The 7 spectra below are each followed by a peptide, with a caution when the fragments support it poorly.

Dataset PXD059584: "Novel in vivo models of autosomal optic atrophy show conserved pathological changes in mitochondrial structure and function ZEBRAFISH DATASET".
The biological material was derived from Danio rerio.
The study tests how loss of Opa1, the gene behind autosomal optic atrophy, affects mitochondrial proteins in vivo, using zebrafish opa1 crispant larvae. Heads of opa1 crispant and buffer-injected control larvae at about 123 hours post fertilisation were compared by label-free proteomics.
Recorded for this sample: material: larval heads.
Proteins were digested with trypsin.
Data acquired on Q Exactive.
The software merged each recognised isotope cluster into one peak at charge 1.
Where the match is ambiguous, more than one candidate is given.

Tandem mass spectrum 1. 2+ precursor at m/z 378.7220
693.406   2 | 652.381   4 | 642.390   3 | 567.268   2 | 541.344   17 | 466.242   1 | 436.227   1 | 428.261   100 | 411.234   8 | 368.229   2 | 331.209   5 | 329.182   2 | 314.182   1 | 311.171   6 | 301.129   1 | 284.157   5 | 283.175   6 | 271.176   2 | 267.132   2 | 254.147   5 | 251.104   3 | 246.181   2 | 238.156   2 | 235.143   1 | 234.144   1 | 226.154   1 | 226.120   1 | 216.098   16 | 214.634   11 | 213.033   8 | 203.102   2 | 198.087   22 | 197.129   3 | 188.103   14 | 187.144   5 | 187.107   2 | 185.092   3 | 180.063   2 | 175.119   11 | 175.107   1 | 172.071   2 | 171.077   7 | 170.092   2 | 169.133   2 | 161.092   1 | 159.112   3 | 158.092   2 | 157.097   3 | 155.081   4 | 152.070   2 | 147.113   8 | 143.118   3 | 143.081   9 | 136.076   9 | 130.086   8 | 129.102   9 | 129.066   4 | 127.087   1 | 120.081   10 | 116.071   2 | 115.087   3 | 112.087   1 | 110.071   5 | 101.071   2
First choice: NTIPGVR
P(correct): 0.75
Measured neutral mass: 755.429 Da
Annotated peaks:
693.406   2 (?) | 652.381   4 (?) | 642.390   3 (y_6) | 567.268   2 (?) | 541.344   17 (y_5) | 466.242   1 (?) | 436.227   1 (?) | 428.261   100 (y_4) | 411.234   8 (y_4-NH3) | 368.229   2 (?) | 331.209   5 (y_3) | 329.182   2 (b_3) | 314.182   1 (y_3-NH3) | 311.171   6 (b_3-H2O) | 301.129   1 (?) | 284.157   5 (?) | 283.175   6 (?) | 271.176   2 (y_5^2) | 267.132   2 (?) | 254.147   5 (PGV internal) | 251.104   3 (?) | 246.181   2 (?) | 238.156   2 (?) | 235.143   1 (?) | 234.144   1 (?) | 226.154   1 (?) | 226.120   1 (?) | 216.098   16 (b_2) | 214.634   11 (y_4^2) | 213.033   8 (?) | 203.102   2 (?) | 198.087   22 (b_2-H2O) | 197.129   3 (?) | 188.103   14 (a_2) | 187.144   5 (?) | 187.107   2 (?) | 185.092   3 (?) | 180.063   2 (?) | 175.119   11 (y_1) | 175.107   1 (?) | 172.071   2 (?) | 171.077   7 (?) | 170.092   2 (?) | 169.133   2 (?) | 161.092   1 (?) | 159.112   3 (?) | 158.092   2 (y_1-NH3) | 157.097   3 (GV internal) | 155.081   4 (PG internal) | 152.070   2 (?) | 147.113   8 (?) | 143.118   3 (?) | 143.081   9 (?) | 136.076   9 (?) | 130.086   8 (?) | 129.102   9 (GV-CO internal) | 129.066   4 (?) | 127.087   1 (PG-CO internal) | 120.081   10 (?) | 116.071   2 (?) | 115.087   3 (?) | 112.087   1 (immonium R-NH3) | 110.071   5 (?) | 101.071   2 (?)

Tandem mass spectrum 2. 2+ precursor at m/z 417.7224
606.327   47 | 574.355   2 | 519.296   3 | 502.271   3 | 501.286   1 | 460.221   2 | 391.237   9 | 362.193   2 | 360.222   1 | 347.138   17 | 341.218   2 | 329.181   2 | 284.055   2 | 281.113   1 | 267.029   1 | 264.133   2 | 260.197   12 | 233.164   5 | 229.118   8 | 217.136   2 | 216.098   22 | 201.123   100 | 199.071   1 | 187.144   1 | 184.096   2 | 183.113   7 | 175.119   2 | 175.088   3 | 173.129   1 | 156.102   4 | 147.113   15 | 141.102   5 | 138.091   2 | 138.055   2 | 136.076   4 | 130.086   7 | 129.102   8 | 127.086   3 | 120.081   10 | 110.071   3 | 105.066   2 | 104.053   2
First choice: DLSQMLK
P(correct): 0.90
Molecular formula: C35H63N9O12S | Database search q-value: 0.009 | Measured neutral mass: 833.430 Da
Annotated peaks:
606.327   47 (y_5) | 574.355   2 (?) | 519.296   3 (y_4) | 502.271   3 (y_4-NH3) | 501.286   1 (y_4-H2O) | 460.221   2 (LSQM internal) | 391.237   9 (y_3) | 362.193   2 (?) | 360.222   1 (?) | 347.138   17 (SQM internal) | 341.218   2 (?) | 329.181   2 (LSQ internal) | 284.055   2 (?) | 281.113   1 (?) | 267.029   1 (?) | 264.133   2 (?) | 260.197   12 (y_2) | 233.164   5 (?) | 229.118   8 (b_2) | 217.136   2 (?) | 216.098   22 (SQ internal) | 201.123   100 (a_2) | 199.071   1 (?) | 187.144   1 (?) | 184.096   2 (?) | 183.113   7 (?) | 175.119   2 (?) | 175.088   3 (?) | 173.129   1 (?) | 156.102   4 (?) | 147.113   15 (y_1) | 141.102   5 (?) | 138.091   2 (?) | 138.055   2 (?) | 136.076   4 (?) | 130.086   7 (y_1-NH3) | 129.102   8 (y_1-H2O) | 127.086   3 (?) | 120.081   10 (?) | 110.071   3 (?) | 105.066   2 (?) | 104.053   2 (immonium M)

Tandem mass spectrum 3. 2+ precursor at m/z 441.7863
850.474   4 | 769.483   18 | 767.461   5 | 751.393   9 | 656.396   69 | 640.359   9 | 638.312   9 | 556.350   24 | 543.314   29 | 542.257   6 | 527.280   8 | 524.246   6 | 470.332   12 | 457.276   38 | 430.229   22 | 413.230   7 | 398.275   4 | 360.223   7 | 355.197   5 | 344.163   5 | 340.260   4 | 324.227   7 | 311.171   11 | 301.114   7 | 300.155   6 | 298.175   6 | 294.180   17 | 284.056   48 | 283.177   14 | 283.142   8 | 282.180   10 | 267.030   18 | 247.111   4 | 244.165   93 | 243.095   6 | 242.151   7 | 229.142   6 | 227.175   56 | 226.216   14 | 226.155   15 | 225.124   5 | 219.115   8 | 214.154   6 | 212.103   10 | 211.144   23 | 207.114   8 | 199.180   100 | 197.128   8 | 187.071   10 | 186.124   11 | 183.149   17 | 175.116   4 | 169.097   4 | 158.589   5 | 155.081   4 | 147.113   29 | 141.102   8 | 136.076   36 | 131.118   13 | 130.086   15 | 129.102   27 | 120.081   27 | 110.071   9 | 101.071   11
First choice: ILLLGEPK
P(correct): 0.95
Molecular formula: C42H75N9O11 | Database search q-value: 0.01 | Species: Danio rerio | Measured neutral mass: 881.558 Da
Annotated peaks:
850.474   4 (?) | 769.483   18 (y_7) | 767.461   5 (?) | 751.393   9 (?) | 656.396   69 (y_6) | 640.359   9 (?) | 638.312   9 (?) | 556.350   24 (?) | 543.314   29 (y_5) | 542.257   6 (?) | 527.280   8 (?) | 524.246   6 (?) | 470.332   12 (?) | 457.276   38 (?) | 430.229   22 (y_4) | 413.230   7 (?) | 398.275   4 (?) | 360.223   7 (?) | 355.197   5 (y_3-H2O) | 344.163   5 (?) | 340.260   4 (b_3) | 324.227   7 (?) | 311.171   11 (?) | 301.114   7 (?) | 300.155   6 (LGE internal) | 298.175   6 (?) | 294.180   17 (?) | 284.056   48 (?) | 283.177   14 (?) | 283.142   8 (?) | 282.180   10 (?) | 267.030   18 (?) | 247.111   4 (?) | 244.165   93 (y_2) | 243.095   6 (?) | 242.151   7 (?) | 229.142   6 (?) | 227.175   56 (b_2) | 226.216   14 (?) | 226.155   15 (y_2-H2O) | 225.124   5 (?) | 219.115   8 (?) | 214.154   6 (?) | 212.103   10 (?) | 211.144   23 (?) | 207.114   8 (?) | 199.180   100 (a_2) | 197.128   8 (?) | 187.071   10 (GE internal) | 186.124   11 (?) | 183.149   17 (?) | 175.116   4 (?) | 169.097   4 (?) | 158.589   5 (?) | 155.081   4 (?) | 147.113   29 (y_1) | 141.102   8 (?) | 136.076   36 (?) | 131.118   13 (?) | 130.086   15 (y_1-NH3) | 129.102   27 (y_1-H2O) | 120.081   27 (?) | 110.071   9 (?) | 101.071   11 (?)

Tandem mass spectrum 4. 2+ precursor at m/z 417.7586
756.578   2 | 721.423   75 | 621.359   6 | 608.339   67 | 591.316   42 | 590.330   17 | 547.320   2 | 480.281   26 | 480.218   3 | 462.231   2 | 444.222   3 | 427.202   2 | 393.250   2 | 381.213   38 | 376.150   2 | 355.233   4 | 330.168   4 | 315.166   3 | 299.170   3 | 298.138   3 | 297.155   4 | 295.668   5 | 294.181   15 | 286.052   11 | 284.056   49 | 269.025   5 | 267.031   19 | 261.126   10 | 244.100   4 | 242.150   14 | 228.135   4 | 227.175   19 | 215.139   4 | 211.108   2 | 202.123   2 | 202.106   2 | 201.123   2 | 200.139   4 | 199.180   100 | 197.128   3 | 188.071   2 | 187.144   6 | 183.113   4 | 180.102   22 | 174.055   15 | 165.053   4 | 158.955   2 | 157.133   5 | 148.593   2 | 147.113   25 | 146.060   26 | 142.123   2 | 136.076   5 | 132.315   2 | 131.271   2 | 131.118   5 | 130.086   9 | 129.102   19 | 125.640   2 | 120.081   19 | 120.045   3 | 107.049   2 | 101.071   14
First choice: ILQVSFK
P(correct): 0.95
Molecular formula: C40H67N9O10 | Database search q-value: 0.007 | Species: Danio rerio | Measured neutral mass: 833.503 Da
Annotated peaks:
756.578   2 (?) | 721.423   75 (y_6) | 621.359   6 (?) | 608.339   67 (y_5) | 591.316   42 (y_5-NH3) | 590.330   17 (y_5-H2O) | 547.320   2 (?) | 480.281   26 (y_4) | 480.218   3 (?) | 462.231   2 (QVSF internal) | 444.222   3 (?) | 427.202   2 (?) | 393.250   2 (?) | 381.213   38 (y_3) | 376.150   2 (?) | 355.233   4 (b_3) | 330.168   4 (?) | 315.166   3 (QVS internal) | 299.170   3 (?) | 298.138   3 (?) | 297.155   4 (QVS-H2O internal) | 295.668   5 (y_5-H2O^2) | 294.181   15 (y_2) | 286.052   11 (?) | 284.056   49 (?) | 269.025   5 (?) | 267.031   19 (?) | 261.126   10 (?) | 244.100   4 (?) | 242.150   14 (LQ internal) | 228.135   4 (QV internal) | 227.175   19 (b_2) | 215.139   4 (?) | 211.108   2 (?) | 202.123   2 (?) | 202.106   2 (?) | 201.123   2 (?) | 200.139   4 (QV-CO internal) | 199.180   100 (a_2) | 197.128   3 (?) | 188.071   2 (?) | 187.144   6 (?) | 183.113   4 (?) | 180.102   22 (?) | 174.055   15 (?) | 165.053   4 (?) | 158.955   2 (?) | 157.133   5 (?) | 148.593   2 (?) | 147.113   25 (y_1) | 146.060   26 (?) | 142.123   2 (?) | 136.076   5 (?) | 132.315   2 (?) | 131.271   2 (?) | 131.118   5 (?) | 130.086   9 (y_1-NH3) | 129.102   19 (y_1-H2O) | 125.640   2 (?) | 120.081   19 (immonium F) | 120.045   3 (?) | 107.049   2 (?) | 101.071   14 (immonium Q)

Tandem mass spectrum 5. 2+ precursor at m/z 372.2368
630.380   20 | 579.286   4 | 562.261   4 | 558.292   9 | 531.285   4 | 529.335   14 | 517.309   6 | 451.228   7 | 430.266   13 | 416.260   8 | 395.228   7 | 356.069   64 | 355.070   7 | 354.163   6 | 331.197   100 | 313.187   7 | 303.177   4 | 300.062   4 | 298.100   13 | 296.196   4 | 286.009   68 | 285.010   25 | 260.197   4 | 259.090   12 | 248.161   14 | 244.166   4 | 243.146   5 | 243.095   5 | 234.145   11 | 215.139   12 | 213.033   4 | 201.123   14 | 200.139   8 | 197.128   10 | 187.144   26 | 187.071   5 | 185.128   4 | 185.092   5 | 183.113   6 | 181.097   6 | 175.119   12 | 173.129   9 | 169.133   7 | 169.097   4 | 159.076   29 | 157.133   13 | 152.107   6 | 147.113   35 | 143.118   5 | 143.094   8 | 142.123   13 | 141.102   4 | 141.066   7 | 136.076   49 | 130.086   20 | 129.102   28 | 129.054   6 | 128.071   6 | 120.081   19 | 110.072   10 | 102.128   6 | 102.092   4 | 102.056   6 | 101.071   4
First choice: LTVVPSK
P(correct): 0.95
Molecular formula: C34H62N8O10 | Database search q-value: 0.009 | Measured neutral mass: 742.459 Da
Annotated peaks:
630.380   20 (y_6) | 579.286   4 (?) | 562.261   4 (?) | 558.292   9 (?) | 531.285   4 (?) | 529.335   14 (y_5) | 517.309   6 (?) | 451.228   7 (?) | 430.266   13 (y_4) | 416.260   8 (?) | 395.228   7 (?) | 356.069   64 (?) | 355.070   7 (?) | 354.163   6 (?) | 331.197   100 (y_3) | 313.187   7 (y_3-H2O) | 303.177   4 (?) | 300.062   4 (?) | 298.100   13 (?) | 296.196   4 (b_3-H2O) | 286.009   68 (?) | 285.010   25 (?) | 260.197   4 (?) | 259.090   12 (?) | 248.161   14 (?) | 244.166   4 (?) | 243.146   5 (?) | 243.095   5 (?) | 234.145   11 (y_2) | 215.139   12 (b_2) | 213.033   4 (?) | 201.123   14 (?) | 200.139   8 (?) | 197.128   10 (b_2-H2O) | 187.144   26 (a_2) | 187.071   5 (?) | 185.128   4 (?) | 185.092   5 (?) | 183.113   6 (?) | 181.097   6 (?) | 175.119   12 (?) | 173.129   9 (?) | 169.133   7 (?) | 169.097   4 (?) | 159.076   29 (?) | 157.133   13 (?) | 152.107   6 (?) | 147.113   35 (y_1) | 143.118   5 (?) | 143.094   8 (?) | 142.123   13 (?) | 141.102   4 (?) | 141.066   7 (?) | 136.076   49 (?) | 130.086   20 (y_1-NH3) | 129.102   28 (y_1-H2O) | 129.054   6 (?) | 128.071   6 (?) | 120.081   19 (?) | 110.072   10 (?) | 102.128   6 (?) | 102.092   4 (?) | 102.056   6 (?) | 101.071   4 (?)

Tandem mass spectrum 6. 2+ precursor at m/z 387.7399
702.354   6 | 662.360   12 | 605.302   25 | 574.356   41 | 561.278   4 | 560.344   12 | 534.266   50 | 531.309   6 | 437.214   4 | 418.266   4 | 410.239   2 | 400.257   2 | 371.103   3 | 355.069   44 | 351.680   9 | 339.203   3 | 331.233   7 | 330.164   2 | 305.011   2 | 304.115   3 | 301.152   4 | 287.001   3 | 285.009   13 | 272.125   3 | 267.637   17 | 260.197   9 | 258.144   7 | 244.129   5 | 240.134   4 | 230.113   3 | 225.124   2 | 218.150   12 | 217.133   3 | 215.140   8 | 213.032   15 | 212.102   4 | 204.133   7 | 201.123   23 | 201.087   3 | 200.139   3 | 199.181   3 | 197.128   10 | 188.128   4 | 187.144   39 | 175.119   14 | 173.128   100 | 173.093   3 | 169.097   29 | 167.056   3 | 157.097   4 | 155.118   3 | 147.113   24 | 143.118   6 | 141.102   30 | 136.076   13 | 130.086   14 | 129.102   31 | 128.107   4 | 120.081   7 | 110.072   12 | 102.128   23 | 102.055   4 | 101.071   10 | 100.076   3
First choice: TVGVSIAK
P(correct): 0.95
Molecular formula: C34H63N9O11 | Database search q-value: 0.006 | Species: Danio rerio | Measured neutral mass: 773.465 Da
Annotated peaks:
702.354   6 (?) | 662.360   12 (?) | 605.302   25 (?) | 574.356   41 (y_6) | 561.278   4 (?) | 560.344   12 (?) | 534.266   50 (?) | 531.309   6 (?) | 437.214   4 (?) | 418.266   4 (y_4) | 410.239   2 (?) | 400.257   2 (y_4-H2O) | 371.103   3 (?) | 355.069   44 (?) | 351.680   9 (?) | 339.203   3 (b_4-H2O) | 331.233   7 (y_3) | 330.164   2 (?) | 305.011   2 (?) | 304.115   3 (?) | 301.152   4 (?) | 287.001   3 (?) | 285.009   13 (?) | 272.125   3 (?) | 267.637   17 (?) | 260.197   9 (?) | 258.144   7 (b_3) | 244.129   5 (GVS internal) | 240.134   4 (b_3-H2O) | 230.113   3 (?) | 225.124   2 (?) | 218.150   12 (y_2) | 217.133   3 (?) | 215.140   8 (?) | 213.032   15 (?) | 212.102   4 (?) | 204.133   7 (?) | 201.123   23 (b_2) | 201.087   3 (?) | 200.139   3 (y_2-H2O) | 199.181   3 (?) | 197.128   10 (?) | 188.128   4 (?) | 187.144   39 (?) | 175.119   14 (?) | 173.128   100 (a_2) | 173.093   3 (?) | 169.097   29 (?) | 167.056   3 (?) | 157.097   4 (?) | 155.118   3 (?) | 147.113   24 (y_1) | 143.118   6 (?) | 141.102   30 (?) | 136.076   13 (?) | 130.086   14 (y_1-NH3) | 129.102   31 (y_1-H2O) | 128.107   4 (?) | 120.081   7 (?) | 110.072   12 (?) | 102.128   23 (?) | 102.055   4 (?) | 101.071   10 (?) | 100.076   3 (?)

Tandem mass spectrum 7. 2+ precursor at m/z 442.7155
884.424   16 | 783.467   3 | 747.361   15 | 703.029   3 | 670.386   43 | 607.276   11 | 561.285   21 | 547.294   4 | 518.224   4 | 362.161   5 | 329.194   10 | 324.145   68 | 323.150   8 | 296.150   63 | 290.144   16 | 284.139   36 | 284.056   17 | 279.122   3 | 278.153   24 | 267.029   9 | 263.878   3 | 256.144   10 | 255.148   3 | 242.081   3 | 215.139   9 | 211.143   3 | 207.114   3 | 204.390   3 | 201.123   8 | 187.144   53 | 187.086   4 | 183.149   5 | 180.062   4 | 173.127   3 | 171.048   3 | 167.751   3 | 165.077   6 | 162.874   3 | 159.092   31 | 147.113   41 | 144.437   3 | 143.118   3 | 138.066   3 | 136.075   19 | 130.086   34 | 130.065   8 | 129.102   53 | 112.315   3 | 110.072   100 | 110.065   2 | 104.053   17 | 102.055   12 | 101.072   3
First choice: not identified
Measured neutral mass: 883.416 Da